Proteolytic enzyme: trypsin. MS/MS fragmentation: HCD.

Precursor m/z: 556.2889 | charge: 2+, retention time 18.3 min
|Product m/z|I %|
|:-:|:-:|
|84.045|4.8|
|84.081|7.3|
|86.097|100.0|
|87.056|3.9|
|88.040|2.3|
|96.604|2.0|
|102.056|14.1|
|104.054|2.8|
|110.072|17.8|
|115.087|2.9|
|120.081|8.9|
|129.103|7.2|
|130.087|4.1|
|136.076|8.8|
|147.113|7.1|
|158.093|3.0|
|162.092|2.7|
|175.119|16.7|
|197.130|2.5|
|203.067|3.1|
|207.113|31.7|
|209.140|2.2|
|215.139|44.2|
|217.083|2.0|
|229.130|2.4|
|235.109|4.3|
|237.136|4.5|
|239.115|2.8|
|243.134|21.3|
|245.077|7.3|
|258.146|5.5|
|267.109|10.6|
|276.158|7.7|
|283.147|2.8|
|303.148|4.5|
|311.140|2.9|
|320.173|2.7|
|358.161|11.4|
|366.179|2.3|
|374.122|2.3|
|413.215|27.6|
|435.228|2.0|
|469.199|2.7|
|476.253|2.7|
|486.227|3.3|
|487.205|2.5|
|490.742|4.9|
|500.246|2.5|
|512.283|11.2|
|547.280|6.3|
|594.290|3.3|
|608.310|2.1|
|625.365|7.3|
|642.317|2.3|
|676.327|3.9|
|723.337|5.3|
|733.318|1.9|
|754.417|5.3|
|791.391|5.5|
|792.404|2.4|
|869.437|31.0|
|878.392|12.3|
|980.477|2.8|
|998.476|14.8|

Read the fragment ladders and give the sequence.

Precursor m/z = 556.2889, charge = 2+, neutral mass = 1110.563 Da.

Stepping through the y ions from the C-terminus, beginning from water plus a proton (19.018):
y1 147.113: +128.095 = K
y2 276.158: +129.045 = E
y3 413.215: +137.057 = H
y4 512.283: +99.068 = V
y5 625.365: +113.082 = L/I
y6 754.417: +129.052 = E
y7 869.437: +115.020 = D
y8 998.476: +129.039 = E
Gap from the last y ion to MH+: 113.09 = L/I

The b ions, taken from the N-terminus, build up from a proton (1.007):
b2 243.134: +242.127 = possibly E + L/I, or K + N (order not shown)
b3 358.161: +115.027 = D
b4 487.205: +129.044 = E

Sequence matched: LEDELVHEK (theoretical mass 1110.556 Da). Telling L from I takes more than these masses.

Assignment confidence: 0.99
Labelled peaks:
84.045 imm. E-H2O
84.081 imm. K-NH3
86.097 imm. L/I
88.040 imm. D
102.056 imm. E
110.072 imm. H
129.103 y1-H2O
130.087 y1-NH3
147.113 y1
209.140 int. VH-CO
215.139 a2
217.083 int. ED-CO
237.136 int. VH
239.115 int. HE-CO
243.134 b2
245.077 int. ED
258.146 y2-H2O
267.109 int. HE
276.158 y2
358.161 b3
366.179 int. VHE
374.122 int. EDE
413.215 y3
435.228 y7²⁺
487.205 b4
490.742 y8-H2O²⁺
512.283 y4
547.280 precursor-H2O²⁺
625.365 y5
754.417 y6
869.437 y7
980.477 y8-H2O
998.476 y8